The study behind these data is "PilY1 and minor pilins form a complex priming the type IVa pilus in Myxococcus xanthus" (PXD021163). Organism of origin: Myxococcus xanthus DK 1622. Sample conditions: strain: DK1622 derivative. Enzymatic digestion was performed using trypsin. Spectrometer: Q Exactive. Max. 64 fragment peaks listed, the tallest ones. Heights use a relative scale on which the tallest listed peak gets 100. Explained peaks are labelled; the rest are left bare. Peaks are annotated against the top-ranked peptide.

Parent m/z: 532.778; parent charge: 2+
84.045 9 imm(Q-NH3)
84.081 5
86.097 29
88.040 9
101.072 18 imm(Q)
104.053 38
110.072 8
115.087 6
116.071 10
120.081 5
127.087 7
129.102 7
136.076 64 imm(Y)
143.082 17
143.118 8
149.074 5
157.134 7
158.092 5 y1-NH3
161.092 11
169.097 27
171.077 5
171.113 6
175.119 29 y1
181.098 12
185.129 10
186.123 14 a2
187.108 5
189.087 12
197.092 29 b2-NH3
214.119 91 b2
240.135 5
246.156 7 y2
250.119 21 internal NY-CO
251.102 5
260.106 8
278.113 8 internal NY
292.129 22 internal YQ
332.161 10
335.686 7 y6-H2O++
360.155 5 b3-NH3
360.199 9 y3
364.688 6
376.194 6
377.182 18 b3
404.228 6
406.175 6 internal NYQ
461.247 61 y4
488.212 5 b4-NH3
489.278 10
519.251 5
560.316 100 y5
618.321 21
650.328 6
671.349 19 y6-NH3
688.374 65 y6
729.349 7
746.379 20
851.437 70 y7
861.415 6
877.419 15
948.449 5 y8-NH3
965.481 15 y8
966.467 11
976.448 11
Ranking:
1. VNYQVTNAR (secure)
Modified residues: none
Molecular formula: C45H73N15O15
Calculated monoisotopic mass: 1063.5411 Da
Share of listed intensity explained: 63%
Backbone bonds with an ion: 8 of 8
From protein: DNA-directed RNA polymerase subunit alpha (rpoA, Q1D748)
Residues: 186-194
Protein's organism: Myxococcus xanthus
Order not shown by the fragments: none
Probably mixed in: STMQELNSR [z=2] - b2 = 189.087 | y3 = 376.194 | y4 = 489.278 | y5 = 618.321 | y6 = 746.379 | y7 = 877.419